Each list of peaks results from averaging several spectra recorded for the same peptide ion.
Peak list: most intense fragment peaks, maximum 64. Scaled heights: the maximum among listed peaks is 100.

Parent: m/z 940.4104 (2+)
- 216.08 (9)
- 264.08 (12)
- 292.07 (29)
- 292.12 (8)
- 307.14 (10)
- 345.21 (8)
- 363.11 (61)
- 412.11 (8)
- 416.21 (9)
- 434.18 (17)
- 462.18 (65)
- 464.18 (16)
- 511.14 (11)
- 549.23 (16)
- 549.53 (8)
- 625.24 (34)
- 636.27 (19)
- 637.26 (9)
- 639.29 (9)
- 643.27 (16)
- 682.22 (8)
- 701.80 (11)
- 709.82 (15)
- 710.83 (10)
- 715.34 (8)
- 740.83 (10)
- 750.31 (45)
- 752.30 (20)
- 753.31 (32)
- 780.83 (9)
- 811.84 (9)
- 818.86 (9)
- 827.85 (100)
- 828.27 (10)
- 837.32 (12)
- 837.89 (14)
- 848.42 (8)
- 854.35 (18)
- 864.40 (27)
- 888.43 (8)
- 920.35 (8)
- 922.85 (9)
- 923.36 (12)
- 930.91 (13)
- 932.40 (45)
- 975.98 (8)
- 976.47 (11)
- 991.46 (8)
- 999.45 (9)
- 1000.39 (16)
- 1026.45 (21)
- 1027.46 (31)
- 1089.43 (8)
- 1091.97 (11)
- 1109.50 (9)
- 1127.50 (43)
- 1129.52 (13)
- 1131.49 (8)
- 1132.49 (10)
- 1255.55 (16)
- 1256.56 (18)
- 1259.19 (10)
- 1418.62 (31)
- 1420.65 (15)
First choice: C[+57.0215]MAVYQTYINSMNER
How sure: 0.99
Mods: carbamidomethylation on C1 | Theoretical neutral mass: 1878.8063 Da | Intensity explained: 47% | Bond coverage: 9 of 14
Interpreted peaks:
264.08: a2
292.07: b2
292.12: internal-YQ
363.11: b3
434.18: a4
462.18: b4
549.23: y4
625.24: b5
636.27: y5
709.82: y11++
750.31: y6
753.31: b6
837.32: b7-NH3
854.35: b7
1000.39: b8-NH3
1026.45: y8
1109.50: y9-H2O
1127.50: y9
1255.55: y10
1256.56: y10 13C
1418.62: y11

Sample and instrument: Derived from Zea mays. The fragments were produced by CID.